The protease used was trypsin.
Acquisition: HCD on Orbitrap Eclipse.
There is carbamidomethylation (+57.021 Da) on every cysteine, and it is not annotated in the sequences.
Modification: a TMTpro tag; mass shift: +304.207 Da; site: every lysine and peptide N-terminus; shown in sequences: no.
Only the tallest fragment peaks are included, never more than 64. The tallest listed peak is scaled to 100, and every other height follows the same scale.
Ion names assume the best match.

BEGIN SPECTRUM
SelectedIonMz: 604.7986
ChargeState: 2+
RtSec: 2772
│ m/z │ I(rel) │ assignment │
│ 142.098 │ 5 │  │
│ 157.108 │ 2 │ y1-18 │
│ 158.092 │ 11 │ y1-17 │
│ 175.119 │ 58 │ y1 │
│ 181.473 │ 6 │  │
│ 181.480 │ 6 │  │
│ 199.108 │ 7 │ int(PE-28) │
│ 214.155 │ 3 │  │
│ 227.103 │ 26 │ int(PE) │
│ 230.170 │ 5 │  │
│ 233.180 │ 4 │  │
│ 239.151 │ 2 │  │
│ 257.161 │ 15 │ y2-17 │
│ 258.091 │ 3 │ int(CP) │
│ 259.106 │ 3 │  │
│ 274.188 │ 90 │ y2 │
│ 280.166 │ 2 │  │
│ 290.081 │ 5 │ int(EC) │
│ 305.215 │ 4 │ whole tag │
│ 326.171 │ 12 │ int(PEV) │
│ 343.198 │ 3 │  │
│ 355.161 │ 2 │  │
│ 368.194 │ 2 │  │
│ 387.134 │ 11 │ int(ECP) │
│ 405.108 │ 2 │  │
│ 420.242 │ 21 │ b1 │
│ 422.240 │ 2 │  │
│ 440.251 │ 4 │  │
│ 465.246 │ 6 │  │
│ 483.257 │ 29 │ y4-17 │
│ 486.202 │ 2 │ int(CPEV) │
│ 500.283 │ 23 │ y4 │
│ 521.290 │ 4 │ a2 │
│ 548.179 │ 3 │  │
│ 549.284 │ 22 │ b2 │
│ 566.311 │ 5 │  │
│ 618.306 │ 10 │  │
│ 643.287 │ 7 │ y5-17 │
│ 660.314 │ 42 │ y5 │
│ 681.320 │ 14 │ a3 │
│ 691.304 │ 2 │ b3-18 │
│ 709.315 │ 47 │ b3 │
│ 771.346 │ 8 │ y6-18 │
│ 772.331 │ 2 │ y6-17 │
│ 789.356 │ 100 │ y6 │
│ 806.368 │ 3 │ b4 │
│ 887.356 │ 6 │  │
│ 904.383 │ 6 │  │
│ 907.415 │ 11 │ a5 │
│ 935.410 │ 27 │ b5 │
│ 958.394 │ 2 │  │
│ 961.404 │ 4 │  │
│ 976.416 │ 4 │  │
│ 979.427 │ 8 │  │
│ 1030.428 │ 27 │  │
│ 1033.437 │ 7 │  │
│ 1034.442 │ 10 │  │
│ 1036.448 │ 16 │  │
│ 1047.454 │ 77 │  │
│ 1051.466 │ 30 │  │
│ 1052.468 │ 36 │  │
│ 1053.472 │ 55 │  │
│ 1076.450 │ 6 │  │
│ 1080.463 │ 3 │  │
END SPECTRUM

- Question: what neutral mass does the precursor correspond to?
  1207.583 Da; that is (m/z − 1.00728) times 2.

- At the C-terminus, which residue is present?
  R = arginine.

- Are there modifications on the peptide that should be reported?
  The answer is no.

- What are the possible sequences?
  #1 DECPEVR | 99%

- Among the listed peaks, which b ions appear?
  b1, b2, b3, b4 and b5.

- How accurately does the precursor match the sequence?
  Calculation gives m/z 604.7987, hence an error of -0.1 ppm.